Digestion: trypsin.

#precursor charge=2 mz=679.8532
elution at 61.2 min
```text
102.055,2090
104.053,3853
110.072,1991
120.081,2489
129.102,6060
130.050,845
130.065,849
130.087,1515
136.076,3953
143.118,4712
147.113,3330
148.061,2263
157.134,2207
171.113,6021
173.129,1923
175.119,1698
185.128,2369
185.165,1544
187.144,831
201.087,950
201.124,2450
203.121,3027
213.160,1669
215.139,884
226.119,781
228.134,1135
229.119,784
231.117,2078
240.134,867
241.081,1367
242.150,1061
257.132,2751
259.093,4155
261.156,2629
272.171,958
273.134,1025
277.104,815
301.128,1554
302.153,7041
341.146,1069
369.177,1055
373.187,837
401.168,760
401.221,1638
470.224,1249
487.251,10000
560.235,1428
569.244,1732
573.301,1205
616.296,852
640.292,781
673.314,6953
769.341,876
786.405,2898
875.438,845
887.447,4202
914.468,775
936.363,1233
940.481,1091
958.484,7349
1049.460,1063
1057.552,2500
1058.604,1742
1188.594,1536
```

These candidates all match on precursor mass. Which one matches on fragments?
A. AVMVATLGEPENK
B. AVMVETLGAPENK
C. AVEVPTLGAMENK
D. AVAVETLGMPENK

A: AVMVATLGEPENK. b and y ions that find a matching peak: 14 for A, 9 for B, 4 for C and 6 for D.

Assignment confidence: 0.99
What each peak is:
102.055,Imm-E
104.053,Imm-M
129.102,y1-H2O
130.087,y1-NH3
143.118,a2
147.113,y1
171.113,b2
187.144,internal-TL-CO
203.121,internal-VM-CO
215.139,internal-TL
231.117,internal-VM
261.156,y2
302.153,b3
341.146,internal-PEN
401.221,b4
470.224,y4-NH3
487.251,y4
573.301,b6
616.296,y5
673.314,y6
786.405,y7
887.447,y8
940.481,y9-H2O
958.484,y9
1057.552,y10
1188.594,y11